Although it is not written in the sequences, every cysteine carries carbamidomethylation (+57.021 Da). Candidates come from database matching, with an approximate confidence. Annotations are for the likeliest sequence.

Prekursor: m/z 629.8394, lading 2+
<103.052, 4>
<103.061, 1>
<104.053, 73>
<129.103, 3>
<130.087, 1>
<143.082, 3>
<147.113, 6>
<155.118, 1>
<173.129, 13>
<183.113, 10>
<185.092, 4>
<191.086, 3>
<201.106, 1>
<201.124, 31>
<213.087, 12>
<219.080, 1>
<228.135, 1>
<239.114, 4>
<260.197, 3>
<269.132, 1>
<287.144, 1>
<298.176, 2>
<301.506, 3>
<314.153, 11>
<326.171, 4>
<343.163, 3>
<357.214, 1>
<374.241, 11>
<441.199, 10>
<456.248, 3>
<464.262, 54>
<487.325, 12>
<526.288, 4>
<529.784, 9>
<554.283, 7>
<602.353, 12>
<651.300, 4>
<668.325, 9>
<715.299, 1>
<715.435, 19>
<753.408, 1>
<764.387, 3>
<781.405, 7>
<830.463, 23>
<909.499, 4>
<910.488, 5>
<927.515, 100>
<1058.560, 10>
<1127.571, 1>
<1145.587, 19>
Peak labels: no ion series assigned
Proposed peptide: no confident match
Precursor neutral mass: 1257.664 Da

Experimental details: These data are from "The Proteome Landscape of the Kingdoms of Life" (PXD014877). Conditions of this sample: organism: Gallus gallus; fraction: high-pH fraction 7. The digestion used trypsin. Fragmentation was carried out by HCD, with Q Exactive as the instrument.